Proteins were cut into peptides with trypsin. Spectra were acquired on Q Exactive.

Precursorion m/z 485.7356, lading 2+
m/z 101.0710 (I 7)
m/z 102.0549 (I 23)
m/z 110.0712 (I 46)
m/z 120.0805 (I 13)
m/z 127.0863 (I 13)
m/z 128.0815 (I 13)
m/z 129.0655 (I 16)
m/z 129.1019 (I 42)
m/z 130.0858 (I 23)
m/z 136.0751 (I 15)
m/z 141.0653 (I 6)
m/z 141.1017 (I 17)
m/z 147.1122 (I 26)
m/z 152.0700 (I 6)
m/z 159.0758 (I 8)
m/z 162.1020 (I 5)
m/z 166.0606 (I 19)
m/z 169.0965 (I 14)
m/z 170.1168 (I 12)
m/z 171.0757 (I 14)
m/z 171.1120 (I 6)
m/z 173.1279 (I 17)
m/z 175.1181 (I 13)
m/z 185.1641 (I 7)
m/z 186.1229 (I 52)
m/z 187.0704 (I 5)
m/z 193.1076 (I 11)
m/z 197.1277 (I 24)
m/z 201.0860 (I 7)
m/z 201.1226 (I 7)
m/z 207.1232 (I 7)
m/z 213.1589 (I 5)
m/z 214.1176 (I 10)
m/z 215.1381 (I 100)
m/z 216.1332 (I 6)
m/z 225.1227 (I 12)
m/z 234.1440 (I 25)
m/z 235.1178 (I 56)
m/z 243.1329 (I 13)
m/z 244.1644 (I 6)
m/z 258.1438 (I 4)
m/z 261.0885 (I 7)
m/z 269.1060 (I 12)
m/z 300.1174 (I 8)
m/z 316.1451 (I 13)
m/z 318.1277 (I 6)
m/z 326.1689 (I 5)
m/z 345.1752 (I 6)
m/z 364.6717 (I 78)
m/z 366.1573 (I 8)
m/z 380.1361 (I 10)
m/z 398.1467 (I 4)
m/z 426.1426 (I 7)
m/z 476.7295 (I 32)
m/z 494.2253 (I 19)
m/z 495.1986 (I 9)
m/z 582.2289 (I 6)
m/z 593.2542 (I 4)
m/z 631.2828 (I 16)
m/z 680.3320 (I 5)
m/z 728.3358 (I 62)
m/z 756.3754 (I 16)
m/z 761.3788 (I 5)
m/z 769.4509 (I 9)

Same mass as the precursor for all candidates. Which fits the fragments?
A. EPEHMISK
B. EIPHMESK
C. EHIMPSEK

Option B.

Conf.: high, 99%
Explained peaks: 102.0549 = a1, 110.0712 = imm(H), 129.1019 = y1-18, 130.0858 = y1-17, 147.1122 = y1, 207.1232 = int(PH-28), 215.1381 = a2, 216.1332 = y2-18, 225.1227 = b2-18, 234.1440 = y2, 235.1178 = int(PH), 243.1329 = b2, 261.0885 = int(ME), 269.1060 = int(HM), 316.1451 = y5^2+, 345.1752 = y3-18, 364.6717 = y6^2+, 366.1573 = int(PHM), 380.1361 = int(HME-18), 398.1467 = int(HME), 476.7295 = precursor-18^2+, 494.2253 = y4, 495.1986 = int(PHME), 582.2289 = int(PHMES), 631.2828 = y5, 728.3358 = y6